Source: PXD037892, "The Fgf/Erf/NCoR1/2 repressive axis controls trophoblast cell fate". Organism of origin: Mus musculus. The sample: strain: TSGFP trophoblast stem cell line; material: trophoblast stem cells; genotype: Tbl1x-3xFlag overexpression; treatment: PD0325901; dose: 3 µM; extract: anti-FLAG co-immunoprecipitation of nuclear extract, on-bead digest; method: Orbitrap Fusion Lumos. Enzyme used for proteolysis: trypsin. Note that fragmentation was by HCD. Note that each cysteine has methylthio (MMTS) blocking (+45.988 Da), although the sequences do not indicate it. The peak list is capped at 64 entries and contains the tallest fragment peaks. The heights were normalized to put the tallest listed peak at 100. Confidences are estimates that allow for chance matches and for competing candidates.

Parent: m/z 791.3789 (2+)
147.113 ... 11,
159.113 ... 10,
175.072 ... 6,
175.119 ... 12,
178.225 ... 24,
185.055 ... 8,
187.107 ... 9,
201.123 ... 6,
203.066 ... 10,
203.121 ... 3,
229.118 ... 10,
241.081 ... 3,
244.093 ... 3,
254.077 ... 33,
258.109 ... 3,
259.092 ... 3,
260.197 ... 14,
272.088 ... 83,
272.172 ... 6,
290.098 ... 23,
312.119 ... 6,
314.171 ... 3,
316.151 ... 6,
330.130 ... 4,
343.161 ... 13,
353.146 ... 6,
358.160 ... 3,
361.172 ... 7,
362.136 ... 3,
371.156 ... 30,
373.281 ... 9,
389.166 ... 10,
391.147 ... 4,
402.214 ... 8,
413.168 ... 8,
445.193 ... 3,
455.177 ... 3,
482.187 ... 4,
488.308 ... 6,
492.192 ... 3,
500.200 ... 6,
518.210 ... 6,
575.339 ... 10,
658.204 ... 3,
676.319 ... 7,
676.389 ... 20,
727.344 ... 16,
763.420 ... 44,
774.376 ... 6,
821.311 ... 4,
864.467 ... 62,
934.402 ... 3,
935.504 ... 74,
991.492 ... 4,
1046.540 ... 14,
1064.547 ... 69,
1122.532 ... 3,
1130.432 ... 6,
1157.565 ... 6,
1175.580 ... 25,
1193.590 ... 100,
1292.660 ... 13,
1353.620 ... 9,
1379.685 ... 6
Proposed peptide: DSSVQ(+0.98)EATSTSDILK, 0.99
Modifications: deamidation on Q5 | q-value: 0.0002 | Protein: Serine/arginine repetitive matrix protein 1 (Srrm1, Q52KI8) | Location: 232-246 | Organism: Mus musculus | Precursor neutral mass: 1580.743 Da
Assigned peaks: y1 = 147.113, int. SV-CO = 159.113, a2 = 175.072, b2-H2O = 185.055, int. SV = 187.107, int. VQ(+0.98)-CO = 201.123, b2 = 203.066, int. VQ(+0.98) = 229.118, int. Q(+0.98)E-H2O = 241.081, int. Q(+0.98)E = 259.092, y2 = 260.197, b3-H2O = 272.088, b3 = 290.098, int. Q(+0.98)EA-H2O = 312.119, int. SVQ(+0.98) = 316.151, int. Q(+0.98)EA = 330.130, int. VQ(+0.98)E = 358.160, a4 = 361.172, b4-H2O = 371.156, y3 = 373.281, b4 = 389.166, int. STSD = 391.147, int. SVQ(+0.98)E = 445.193, y4 = 488.308, b5-H2O = 500.200, b5 = 518.210, y5 = 575.339, y6 = 676.389, y7 = 763.420, y8 = 864.467, y9 = 935.504, y10-H2O = 1046.540, y10 = 1064.547, y11-H2O = 1175.580, y11 = 1193.590, y12 = 1292.660, y13 = 1379.685